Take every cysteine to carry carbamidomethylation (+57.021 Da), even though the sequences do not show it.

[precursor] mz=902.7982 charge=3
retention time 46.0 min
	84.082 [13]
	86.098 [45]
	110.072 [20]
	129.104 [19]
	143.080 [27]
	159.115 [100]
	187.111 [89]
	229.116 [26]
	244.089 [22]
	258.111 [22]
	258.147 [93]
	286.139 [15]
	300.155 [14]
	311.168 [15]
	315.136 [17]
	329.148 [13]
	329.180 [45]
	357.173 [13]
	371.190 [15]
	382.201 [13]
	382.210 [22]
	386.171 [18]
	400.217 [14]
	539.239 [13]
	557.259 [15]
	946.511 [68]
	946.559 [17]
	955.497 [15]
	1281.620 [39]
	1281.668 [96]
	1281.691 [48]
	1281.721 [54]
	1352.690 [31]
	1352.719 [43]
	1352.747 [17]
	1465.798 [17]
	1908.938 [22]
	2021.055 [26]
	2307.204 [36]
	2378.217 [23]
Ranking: {"SVAAAGDIIDAADALAPTHPELAEFLK": "strong, 90%"}
Mods: none
Precursor error: -6.8 ppm
Explained intensity: 65%
Measured neutral mass: 2705.373 Da
Fragment annotation:
84.082	imm(K-NH3)
86.098	imm(L/I)
110.072	imm(H)
143.080	int AA
159.115	a2+
187.111	b2+
229.116	int DI
258.147	b3+
286.139	int GDI
300.155	int IDA
311.168	b4-H2O+
329.180	b4+
357.173	int AGDI
371.190	int IDAA
382.210	b5-H2O+
400.217	b5+
946.511	y8+
1281.691	y11+
1352.719	y12+
1465.798	y13+
1908.938	y18+
2307.204	y22+
2378.217	y23+

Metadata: The sample originates from Streptomyces globisporus. Sample conditions: material: mycelium; setting: rhizosphere isolate of wild medicinal plants; medium: ISP-4 broth; time: 3 days growth; extract: intracellular proteins, tryptic digest. Proteins were proteolysed with trypsin. The instrument used was TripleTOF 5600.